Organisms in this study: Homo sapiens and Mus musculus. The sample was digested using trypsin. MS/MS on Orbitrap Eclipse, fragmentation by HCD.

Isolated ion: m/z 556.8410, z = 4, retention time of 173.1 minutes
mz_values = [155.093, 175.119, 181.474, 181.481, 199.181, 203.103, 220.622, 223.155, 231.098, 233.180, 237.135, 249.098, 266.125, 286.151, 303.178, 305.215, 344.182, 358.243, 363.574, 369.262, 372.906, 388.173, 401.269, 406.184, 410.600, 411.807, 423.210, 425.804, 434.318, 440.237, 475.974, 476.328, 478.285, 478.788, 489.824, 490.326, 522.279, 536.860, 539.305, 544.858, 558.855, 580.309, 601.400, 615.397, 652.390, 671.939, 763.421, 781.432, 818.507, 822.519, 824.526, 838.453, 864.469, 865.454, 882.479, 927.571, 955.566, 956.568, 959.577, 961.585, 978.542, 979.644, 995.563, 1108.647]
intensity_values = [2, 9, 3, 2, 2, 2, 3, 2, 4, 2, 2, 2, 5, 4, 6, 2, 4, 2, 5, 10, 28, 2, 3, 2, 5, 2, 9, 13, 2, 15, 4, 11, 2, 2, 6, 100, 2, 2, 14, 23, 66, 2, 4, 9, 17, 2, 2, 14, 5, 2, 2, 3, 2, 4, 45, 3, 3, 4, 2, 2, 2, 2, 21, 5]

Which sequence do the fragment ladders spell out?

Charge 4+ and m/z 556.8410 put the neutral mass of the precursor at 2223.335 Da.

With water plus a proton (19.018) as the starting point, the y ladder from the C-terminus reads:
y1 175.119: +156.101 = R
y2 303.178: +128.059 = Q
y3 440.237: +137.059 = H
y4 539.305: +99.068 = V
y5 652.390: +113.085 = L/I
y6 781.432: +129.042 = E
y7 882.479: +101.047 = T
y8 995.563: +113.084 = L/I
y9 1108.647: +113.084 = L/I
From the last y ion to the whole peptide (MH+): 1115.70 = a stretch that the mass alone does not identify

Result: [gap 1115.70]LLTELVHQR, incomplete where a mass is shown. Any L could be I.

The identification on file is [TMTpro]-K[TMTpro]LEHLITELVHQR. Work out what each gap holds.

1115.70 = [TMTpro]-K[TMTpro]LEH (calculated 1115.695)
The whole peptide comes to 2223.335 Da, against 2223.335 measured.

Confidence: 99%
Interpreted peaks: {"175.12": "y1", "303.18": "y2", "440.24": "y3", "220.62": "y3^2", "539.31": "y4", "652.39": "y5", "781.43": "y6", "882.48": "y7", "995.56": "y8", "1108.65": "y9", "369.26": "b1^2", "425.80": "b2^2", "979.64": "b3", "490.33": "b3^2", "558.86": "b4^2", "372.91": "b4^3", "615.40": "b5^2", "410.60": "b5^3", "671.94": "b6^2", "961.59": "b11^2", "286.15": "y2-NH3", "423.21": "y3-NH3", "522.28": "y4-NH3", "763.42": "y6-H2O", "864.47": "y7-H2O", "865.45": "y7-NH3", "978.54": "y8-NH3", "203.10": "int(TE-CO)", "231.10": "int(TE)", "237.14": "int(VH)", "266.13": "int(HQ)", "344.18": "int(ITE)", "305.22": "intact tag"}